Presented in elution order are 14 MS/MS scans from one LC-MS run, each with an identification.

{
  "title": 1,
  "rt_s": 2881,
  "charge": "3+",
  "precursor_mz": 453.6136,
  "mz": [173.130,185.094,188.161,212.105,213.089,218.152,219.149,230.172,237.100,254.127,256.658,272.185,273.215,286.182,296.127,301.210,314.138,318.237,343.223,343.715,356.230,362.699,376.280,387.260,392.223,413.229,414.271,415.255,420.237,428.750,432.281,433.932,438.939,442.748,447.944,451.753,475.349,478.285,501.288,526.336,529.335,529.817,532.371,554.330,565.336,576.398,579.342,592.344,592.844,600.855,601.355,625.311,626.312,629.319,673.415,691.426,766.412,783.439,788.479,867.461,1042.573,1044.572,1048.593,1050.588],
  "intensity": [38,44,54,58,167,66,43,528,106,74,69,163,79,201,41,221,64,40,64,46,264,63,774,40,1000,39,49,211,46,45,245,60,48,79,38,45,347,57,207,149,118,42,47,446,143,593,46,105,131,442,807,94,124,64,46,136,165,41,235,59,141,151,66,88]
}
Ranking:
- (tmt)-ANRPDTVK(tmt) [almost certain, 99%]
Error: +7.8 ppm
Matched intensity: 54%
Stretches of unproven order: none
Peaks accounted for:
376.280: y1
475.349: y2
576.398: y3
691.426: y4
788.479: y5
529.817: y7^2+
301.210: b1
415.255: b2
286.182: b3^2+
783.439: b5
392.223: b5^2+
442.748: b6^2+
673.415: y4-H2O
554.330: b3-NH3
766.412: b5-NH3
867.461: b6-NH3
273.215: a1
387.260: a2
185.094: internal-PD-CO
213.089: internal-PD
296.127: internal-PDT-H2O
314.138: internal-PDT
230.172: cleaved tag

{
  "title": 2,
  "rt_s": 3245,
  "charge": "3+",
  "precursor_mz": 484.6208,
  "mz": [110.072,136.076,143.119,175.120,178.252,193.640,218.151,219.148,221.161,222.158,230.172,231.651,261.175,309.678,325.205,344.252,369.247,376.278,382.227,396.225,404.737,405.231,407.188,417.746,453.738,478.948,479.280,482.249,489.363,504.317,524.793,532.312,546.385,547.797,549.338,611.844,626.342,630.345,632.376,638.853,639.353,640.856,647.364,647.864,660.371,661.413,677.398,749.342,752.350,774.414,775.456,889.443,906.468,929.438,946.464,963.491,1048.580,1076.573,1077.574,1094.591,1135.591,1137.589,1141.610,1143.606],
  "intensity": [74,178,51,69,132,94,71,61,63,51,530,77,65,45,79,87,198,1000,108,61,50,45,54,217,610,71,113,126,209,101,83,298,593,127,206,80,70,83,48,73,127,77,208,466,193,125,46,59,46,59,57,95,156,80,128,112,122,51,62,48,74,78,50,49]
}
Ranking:
- (tmt)-RYQNDGLK(tmt) [almost certain, 99%]
Error: +7.4 ppm
Matched intensity: 60%
Stretches of unproven order: none
Peaks accounted for:
376.278: y1
489.363: y2
546.385: y3
661.413: y4
775.456: y5
193.640: b1^2+
549.338: b2
677.398: b3
396.225: b4^2+
906.468: b5
453.738: b5^2+
963.491: b6
482.249: b6^2+
1076.573: b7
524.793: y7-H2O^2+
532.312: b2-NH3
660.371: b3-NH3
774.414: b4-NH3
889.443: b5-NH3
946.464: b6-NH3
1048.580: a7
478.948: prec-NH3^3+
136.076: imm Y
230.172: cleaved tag
479.280: prec-NH3^3+ isotope
1077.574: b7 isotope

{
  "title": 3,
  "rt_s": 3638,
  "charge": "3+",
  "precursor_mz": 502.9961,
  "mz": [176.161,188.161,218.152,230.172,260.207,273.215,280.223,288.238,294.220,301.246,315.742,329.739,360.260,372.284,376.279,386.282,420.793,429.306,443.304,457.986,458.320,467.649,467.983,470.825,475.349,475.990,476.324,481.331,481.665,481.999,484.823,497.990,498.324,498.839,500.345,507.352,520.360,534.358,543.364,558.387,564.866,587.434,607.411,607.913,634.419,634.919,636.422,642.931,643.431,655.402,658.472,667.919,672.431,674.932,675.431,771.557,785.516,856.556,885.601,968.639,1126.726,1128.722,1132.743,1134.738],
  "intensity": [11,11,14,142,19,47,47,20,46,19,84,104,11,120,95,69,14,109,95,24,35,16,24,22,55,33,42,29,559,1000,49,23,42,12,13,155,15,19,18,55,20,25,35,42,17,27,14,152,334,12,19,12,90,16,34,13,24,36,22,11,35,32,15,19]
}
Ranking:
- (tmt)-K(tmt)AINM(ox)VK(tmt) [highly likely, 90%]
Error: +6.1 ppm
Matched intensity: 34%
Stretches of unproven order: none
Peaks accounted for:
376.279: y1
475.349: y2
587.434: b1
294.220: b1^2+
658.472: b2
329.739: b2^2+
771.557: b3
386.282: b3^2+
885.601: b4
443.304: b4^2+
458.320: y2-NH3
558.387: y3-CH4SO
672.431: y4-CH4SO
785.516: y5-CH4SO
856.556: y6-CH4SO
968.639: b5-CH4SO
481.665: prec-CH4SO^3+
230.172: cleaved tag

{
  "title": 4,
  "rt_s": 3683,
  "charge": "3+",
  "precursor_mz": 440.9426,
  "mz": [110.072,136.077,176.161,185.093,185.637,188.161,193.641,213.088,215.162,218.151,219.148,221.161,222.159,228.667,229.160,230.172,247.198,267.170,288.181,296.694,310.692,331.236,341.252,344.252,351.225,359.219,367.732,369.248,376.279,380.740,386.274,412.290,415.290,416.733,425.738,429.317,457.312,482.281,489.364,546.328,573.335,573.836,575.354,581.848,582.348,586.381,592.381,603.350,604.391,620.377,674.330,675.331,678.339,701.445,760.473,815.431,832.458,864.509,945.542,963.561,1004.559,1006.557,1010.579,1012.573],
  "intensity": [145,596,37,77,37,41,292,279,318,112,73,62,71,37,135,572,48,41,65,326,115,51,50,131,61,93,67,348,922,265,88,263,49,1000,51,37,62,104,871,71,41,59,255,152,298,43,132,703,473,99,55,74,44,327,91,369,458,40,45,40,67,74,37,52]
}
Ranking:
- (tmt)-RAYPDIK(tmt) [almost certain, 99%]
Error: +7.0 ppm
Matched intensity: 65%
Stretches of unproven order: none
Peaks accounted for:
376.279: y1
489.364: y2
604.391: y3
701.445: y4
351.225: y4^2+
864.509: y5
386.274: b1
193.641: b1^2+
457.312: b2
229.160: b2^2+
620.377: b3
310.692: b3^2+
359.219: b4^2+
832.458: b5
416.733: b5^2+
945.542: b6
586.381: y3-H2O
603.350: b3-NH3
815.431: b5-NH3
429.317: a2
592.381: a3
185.093: internal-PD-CO
213.088: internal-PD
136.077: imm Y
230.172: cleaved tag

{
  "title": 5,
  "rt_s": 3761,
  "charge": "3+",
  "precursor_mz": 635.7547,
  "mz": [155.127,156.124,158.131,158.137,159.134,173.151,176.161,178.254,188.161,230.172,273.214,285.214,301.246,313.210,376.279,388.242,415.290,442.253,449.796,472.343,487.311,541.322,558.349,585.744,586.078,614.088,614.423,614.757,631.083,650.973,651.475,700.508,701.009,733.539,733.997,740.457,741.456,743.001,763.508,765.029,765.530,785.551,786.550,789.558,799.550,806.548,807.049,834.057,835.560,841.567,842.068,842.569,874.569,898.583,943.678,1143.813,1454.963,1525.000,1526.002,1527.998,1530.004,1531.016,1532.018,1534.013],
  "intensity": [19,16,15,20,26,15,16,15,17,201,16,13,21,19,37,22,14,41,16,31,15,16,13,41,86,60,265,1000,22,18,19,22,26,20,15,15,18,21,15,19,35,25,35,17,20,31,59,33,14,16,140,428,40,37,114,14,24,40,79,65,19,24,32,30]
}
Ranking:
- (tmt)-M(ox)EVK(tmt)PLK(tmt)K(tmt) [highly likely, 90%]
Error: +6.2 ppm
Matched intensity: 24%
Stretches of unproven order: P5-L6
Peaks accounted for:
376.279: y1
733.539: y2
943.678: y4
472.343: y4^2+
650.973: y5^2+
700.508: y6^2+
765.029: y7^2+
442.253: b2-CH4SO
541.322: b3-CH4SO
898.583: b4-CH4SO
614.423: prec-CH4SO^3+
230.172: cleaved tag
651.475: y5^2+ isotope
701.009: y6^2+ isotope
765.530: y7^2+ isotope

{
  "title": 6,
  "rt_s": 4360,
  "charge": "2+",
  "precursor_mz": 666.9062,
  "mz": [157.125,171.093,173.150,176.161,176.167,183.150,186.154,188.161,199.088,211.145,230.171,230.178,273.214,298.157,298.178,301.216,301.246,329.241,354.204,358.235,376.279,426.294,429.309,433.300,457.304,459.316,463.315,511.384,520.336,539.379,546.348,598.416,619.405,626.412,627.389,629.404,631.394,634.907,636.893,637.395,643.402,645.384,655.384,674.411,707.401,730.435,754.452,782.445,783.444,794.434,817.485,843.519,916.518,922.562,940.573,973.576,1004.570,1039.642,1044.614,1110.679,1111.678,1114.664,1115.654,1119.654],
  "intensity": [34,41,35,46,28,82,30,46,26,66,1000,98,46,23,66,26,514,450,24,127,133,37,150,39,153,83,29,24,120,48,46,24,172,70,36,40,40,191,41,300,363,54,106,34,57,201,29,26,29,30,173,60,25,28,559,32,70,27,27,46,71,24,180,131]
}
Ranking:
- (tmt)-VPLSPSM(ox)K(tmt) [almost certain, 99%]
Error: +6.7 ppm
Matched intensity: 58%
Stretches of unproven order: P5-M7
Peaks accounted for:
376.279: y1
707.401: y4
354.204: y4^2+
794.434: y5
1004.570: y7
329.241: b1
426.294: b2
539.379: b3
626.412: b4
459.316: y2-CH4SO
546.348: y3-CH4SO
643.402: y4-CH4SO
730.435: y5-CH4SO
843.519: y6-CH4SO
940.573: y7-CH4SO
301.246: a1
511.384: a3
598.416: a4
634.907: prec-CH4SO^2+
298.178: internal-PLS
230.171: cleaved tag

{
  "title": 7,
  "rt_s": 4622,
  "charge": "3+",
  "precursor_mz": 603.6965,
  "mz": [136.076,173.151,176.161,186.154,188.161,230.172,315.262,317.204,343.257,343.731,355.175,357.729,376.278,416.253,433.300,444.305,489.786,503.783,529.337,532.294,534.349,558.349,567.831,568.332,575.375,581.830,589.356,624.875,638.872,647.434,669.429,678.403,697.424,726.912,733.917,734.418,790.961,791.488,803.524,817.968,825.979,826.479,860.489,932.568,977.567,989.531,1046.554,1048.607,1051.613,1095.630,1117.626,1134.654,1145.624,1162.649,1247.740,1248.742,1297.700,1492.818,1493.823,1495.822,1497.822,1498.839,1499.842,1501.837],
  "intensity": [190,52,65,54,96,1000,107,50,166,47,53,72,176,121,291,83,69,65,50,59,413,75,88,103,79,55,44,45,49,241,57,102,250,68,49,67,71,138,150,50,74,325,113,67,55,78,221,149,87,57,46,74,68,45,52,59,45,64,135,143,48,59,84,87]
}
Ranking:
- (tmt)-ITNRYEGVLTGK(tmt) [almost certain, 99%]
Error: +6.3 ppm
Matched intensity: 58%
Stretches of unproven order: none
Peaks accounted for:
376.278: y1
433.300: y2
534.349: y3
647.434: y4
803.524: y6
932.568: y7
1095.630: y8
733.917: y11^2+
343.257: b1
444.305: b2
558.349: b3
357.729: b4^2+
503.783: b6^2+
532.294: b7^2+
1162.649: b8
581.830: b8^2+
697.424: b4-NH3
860.489: b5-NH3
989.531: b6-NH3
1046.554: b7-NH3
1145.624: b8-NH3
315.262: a1
1134.654: a8
136.076: imm Y
230.172: cleaved tag
734.418: y11^2+ isotope

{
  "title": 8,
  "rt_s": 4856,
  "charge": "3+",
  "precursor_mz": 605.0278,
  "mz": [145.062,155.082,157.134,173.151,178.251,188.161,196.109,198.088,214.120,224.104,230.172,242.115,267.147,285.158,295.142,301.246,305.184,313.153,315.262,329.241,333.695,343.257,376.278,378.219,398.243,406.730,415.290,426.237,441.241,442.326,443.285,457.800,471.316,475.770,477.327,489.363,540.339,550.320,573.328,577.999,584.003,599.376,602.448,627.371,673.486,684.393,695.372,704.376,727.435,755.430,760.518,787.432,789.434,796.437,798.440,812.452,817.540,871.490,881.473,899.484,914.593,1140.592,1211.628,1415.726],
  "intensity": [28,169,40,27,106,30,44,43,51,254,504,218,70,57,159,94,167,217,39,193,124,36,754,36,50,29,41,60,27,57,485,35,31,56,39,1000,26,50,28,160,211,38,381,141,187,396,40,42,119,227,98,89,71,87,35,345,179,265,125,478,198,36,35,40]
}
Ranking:
- (tmt)-VNPSGAGSPGSAILK(tmt) [almost certain, 99%]
Error: +5.8 ppm
Matched intensity: 77%
Stretches of unproven order: none
Peaks accounted for:
376.278: y1
489.363: y2
602.448: y3
673.486: y4
760.518: y5
817.540: y6
914.593: y7
457.800: y7^2+
329.241: b1
443.285: b2
540.339: b3
627.371: b4
684.393: b5
755.430: b6
812.452: b7
899.484: b8
1140.592: b11
1211.628: b12
881.473: b8-H2O
301.246: a1
415.290: a2
599.376: a4
727.435: a6
871.490: a8
145.062: internal-SG
155.082: internal-PG
224.104: internal-PSG-H2O
242.115: internal-PSG
313.153: internal-PSGA
426.237: internal-PGSAI
230.172: cleaved tag

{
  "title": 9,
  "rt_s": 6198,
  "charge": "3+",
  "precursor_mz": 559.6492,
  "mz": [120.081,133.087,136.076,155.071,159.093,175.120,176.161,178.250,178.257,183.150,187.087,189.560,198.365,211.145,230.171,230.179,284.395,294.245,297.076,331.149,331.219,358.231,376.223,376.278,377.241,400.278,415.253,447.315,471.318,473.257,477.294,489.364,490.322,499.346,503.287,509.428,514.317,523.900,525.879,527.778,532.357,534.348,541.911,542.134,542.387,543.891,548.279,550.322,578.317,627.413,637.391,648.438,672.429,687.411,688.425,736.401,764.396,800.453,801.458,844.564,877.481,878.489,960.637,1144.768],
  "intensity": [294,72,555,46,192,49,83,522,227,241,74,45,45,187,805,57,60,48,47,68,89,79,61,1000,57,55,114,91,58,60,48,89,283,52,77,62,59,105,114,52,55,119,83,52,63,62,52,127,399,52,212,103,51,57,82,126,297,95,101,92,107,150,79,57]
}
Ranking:
- (tmt)-QGYWLYFNK(tmt) [almost certain, 99%]
Error: +7.7 ppm
Matched intensity: 52%
Stretches of unproven order: none
Peaks accounted for:
376.278: y1
490.322: y2
637.391: y3
800.453: y4
358.231: b1
415.253: b2
578.317: b3
764.396: b4
877.481: b5
550.322: a3
736.401: a4
120.081: imm F
136.076: imm Y
159.093: imm W
230.171: cleaved tag

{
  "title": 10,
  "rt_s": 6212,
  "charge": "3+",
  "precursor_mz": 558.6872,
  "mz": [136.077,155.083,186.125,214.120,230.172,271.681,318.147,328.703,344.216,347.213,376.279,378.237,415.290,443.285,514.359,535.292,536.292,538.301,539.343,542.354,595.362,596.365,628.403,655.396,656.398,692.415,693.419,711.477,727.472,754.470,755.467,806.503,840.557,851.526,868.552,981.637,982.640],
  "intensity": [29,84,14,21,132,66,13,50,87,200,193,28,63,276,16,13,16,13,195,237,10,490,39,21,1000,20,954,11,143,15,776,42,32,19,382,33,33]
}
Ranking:
- (tmt)-NVVNVLIPGYK(tmt) [almost certain, 99%]
Error: +6.9 ppm
Matched intensity: 96%
Stretches of unproven order: none
Peaks accounted for:
376.279: y1
539.343: y2
596.365: y3
693.419: y4
347.213: y4^2+
806.503: y5
378.237: y8^3+
344.216: b1
443.285: b2
542.354: b3
656.398: b4
755.467: b5
868.552: b6
981.637: b7
851.526: b6-NH3
415.290: a2
514.359: a3
628.403: a4
727.472: a5
840.557: a6
155.083: internal-PG
186.125: internal-VN-CO
214.120: internal-VN
318.147: internal-PGY
136.077: imm Y
230.172: cleaved tag
982.640: b7 isotope

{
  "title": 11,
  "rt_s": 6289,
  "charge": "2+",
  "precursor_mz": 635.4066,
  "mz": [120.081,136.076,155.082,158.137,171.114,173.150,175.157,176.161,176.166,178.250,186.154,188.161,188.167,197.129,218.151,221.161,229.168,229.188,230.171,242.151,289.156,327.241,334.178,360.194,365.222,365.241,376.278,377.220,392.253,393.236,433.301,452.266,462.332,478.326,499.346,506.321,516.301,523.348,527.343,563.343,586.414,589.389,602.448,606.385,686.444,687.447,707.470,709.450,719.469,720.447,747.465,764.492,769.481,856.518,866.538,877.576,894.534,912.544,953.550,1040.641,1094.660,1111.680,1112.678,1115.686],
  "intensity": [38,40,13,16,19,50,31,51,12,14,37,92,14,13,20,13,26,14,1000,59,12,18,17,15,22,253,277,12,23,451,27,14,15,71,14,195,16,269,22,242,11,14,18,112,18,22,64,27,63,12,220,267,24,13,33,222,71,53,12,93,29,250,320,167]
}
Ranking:
- (tmt)-YLGALFK(tmt) [highly likely, 95%]
Error: +6.9 ppm
Matched intensity: 68%
Stretches of unproven order: A4-L5
Peaks accounted for:
376.278: y1
523.348: y2
707.470: y4
764.492: y5
877.576: y6
393.236: b1
506.321: b2
563.343: b3
747.465: b5
894.534: b6
365.241: a1
478.326: a2
719.469: a5
866.538: a6
171.114: internal-LG
242.151: internal-LGA
120.081: imm F
136.076: imm Y
230.171: cleaved tag

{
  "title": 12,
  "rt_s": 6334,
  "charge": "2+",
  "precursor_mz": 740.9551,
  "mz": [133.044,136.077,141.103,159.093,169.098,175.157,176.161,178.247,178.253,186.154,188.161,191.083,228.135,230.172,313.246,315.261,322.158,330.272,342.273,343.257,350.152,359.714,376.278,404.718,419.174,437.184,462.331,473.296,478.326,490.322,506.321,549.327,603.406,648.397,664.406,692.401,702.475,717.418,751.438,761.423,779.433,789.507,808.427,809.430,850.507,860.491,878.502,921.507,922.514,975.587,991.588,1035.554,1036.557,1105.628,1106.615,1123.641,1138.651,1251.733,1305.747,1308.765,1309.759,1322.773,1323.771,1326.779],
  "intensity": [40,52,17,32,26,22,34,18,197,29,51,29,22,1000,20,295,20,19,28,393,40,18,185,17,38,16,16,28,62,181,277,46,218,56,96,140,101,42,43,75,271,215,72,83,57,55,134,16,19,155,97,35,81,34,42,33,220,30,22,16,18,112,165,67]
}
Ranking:
- (tmt)-IYWSVLNK(tmt) [almost certain, 99%]
Error: +6.8 ppm
Matched intensity: 75%
Stretches of unproven order: none
Peaks accounted for:
376.278: y1
490.322: y2
603.406: y3
702.475: y4
789.507: y5
975.587: y6
1138.651: y7
343.257: b1
506.321: b2
692.401: b3
779.433: b4
878.502: b5
991.588: b6
1105.628: b7
473.296: y2-NH3
761.423: b4-H2O
860.491: b5-H2O
315.261: a1
478.326: a2
664.406: a3
751.438: a4
850.507: a5
228.135: internal-LN
322.158: internal-YW-CO
350.152: internal-YW
419.174: internal-YWS-H2O
437.184: internal-YWS
136.077: imm Y
159.093: imm W
230.172: cleaved tag

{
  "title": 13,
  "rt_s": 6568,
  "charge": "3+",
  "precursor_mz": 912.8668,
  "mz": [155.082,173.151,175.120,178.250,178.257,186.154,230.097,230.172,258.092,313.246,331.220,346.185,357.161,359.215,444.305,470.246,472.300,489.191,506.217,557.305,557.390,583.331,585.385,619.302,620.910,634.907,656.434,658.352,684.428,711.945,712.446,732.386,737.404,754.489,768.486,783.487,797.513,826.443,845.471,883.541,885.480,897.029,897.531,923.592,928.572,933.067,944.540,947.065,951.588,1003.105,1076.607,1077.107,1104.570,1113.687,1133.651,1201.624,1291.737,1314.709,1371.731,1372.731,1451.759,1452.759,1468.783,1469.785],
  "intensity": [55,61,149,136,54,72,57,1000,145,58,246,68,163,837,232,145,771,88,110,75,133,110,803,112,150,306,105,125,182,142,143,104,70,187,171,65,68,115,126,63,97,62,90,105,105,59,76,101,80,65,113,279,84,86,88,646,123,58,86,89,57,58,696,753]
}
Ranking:
- (tmt)-EILPTQK(tmt)PGLPC(cam)VLLLC(cam)GNR [almost certain, 99%]
Error: +6.9 ppm
Matched intensity: 82%
Stretches of unproven order: P4-T5, Q6-K7, G18-N19
Peaks accounted for:
175.120: y1
346.185: y3
506.217: y4
619.302: y5
732.386: y6
845.471: y7
944.540: y8
1104.570: y9
1201.624: y10
1314.709: y11
1371.731: y12
1468.783: y13
1076.607: y17^2+
359.215: b1
472.300: b2
585.385: b3
783.487: b5
634.907: b7^2+
711.945: b9^2+
768.486: b10^2+
897.029: b12^2+
1003.105: b14^2+
489.191: y4-NH3
1451.759: y13-NH3
331.220: a1
444.305: a2
557.390: a3
155.082: internal-PG
230.097: internal-PC(cam)-CO
258.092: internal-PC(cam)
357.161: internal-PC(cam)V
470.246: internal-LPC(cam)V
583.331: internal-PC(cam)VLL
684.428: internal-PTQK(tmt)
230.172: cleaved tag
712.446: b9^2+ isotope
897.531: b12^2+ isotope
1077.107: y17^2+ isotope
1372.731: y12 isotope
1452.759: y13-NH3 isotope
1469.785: y13 isotope

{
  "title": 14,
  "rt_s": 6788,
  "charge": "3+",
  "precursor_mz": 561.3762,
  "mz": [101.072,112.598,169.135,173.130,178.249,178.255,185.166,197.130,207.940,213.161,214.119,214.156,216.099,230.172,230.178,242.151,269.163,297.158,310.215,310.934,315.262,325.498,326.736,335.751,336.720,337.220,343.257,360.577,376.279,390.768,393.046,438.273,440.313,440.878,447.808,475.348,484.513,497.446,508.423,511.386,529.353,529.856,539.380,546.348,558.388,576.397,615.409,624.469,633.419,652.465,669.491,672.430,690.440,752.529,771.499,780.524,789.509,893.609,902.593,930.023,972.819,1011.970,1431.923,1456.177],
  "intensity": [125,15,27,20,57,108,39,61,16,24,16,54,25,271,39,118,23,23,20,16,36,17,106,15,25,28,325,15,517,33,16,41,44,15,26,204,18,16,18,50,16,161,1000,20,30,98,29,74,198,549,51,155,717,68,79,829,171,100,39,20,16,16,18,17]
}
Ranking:
- (tmt)-LPVIQIVGGTVK(tmt) [almost certain, 99%]
Error: +9.5 ppm
Matched intensity: 86%
Stretches of unproven order: none
Peaks accounted for:
376.279: y1
475.348: y2
576.397: y3
633.419: y4
690.440: y5
789.509: y6
902.593: y7
343.257: b1
440.313: b2
539.380: b3
652.465: b4
780.524: b5
893.609: b6
558.388: y3-H2O
615.409: y4-H2O
672.430: y5-H2O
336.720: y5-H2O^2+
771.499: y6-H2O
315.262: a1
511.386: a3
624.469: a4
752.529: a5
169.135: internal-PV-CO
185.166: internal-VI-CO
197.130: internal-PV
213.161: internal-VI
214.119: internal-VGG
214.156: internal-IQ-CO
216.099: internal-GGT
242.151: internal-IQ
310.215: internal-PVI
438.273: internal-PVIQ
101.072: imm Q
230.172: cleaved tag

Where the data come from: Species sampled: Desulfitobacterium hafniense DCB-2. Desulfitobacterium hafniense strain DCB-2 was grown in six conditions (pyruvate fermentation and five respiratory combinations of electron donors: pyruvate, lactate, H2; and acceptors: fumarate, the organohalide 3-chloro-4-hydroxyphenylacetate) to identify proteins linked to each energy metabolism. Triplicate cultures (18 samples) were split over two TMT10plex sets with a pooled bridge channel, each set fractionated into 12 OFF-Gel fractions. Recorded for this sample: strain: DCB-2; material: cells; extract: OFF-Gel peptide fraction; fraction: 12. Digestion: trypsin. Spectra from Orbitrap Fusion Lumos, fragmentation method HCD.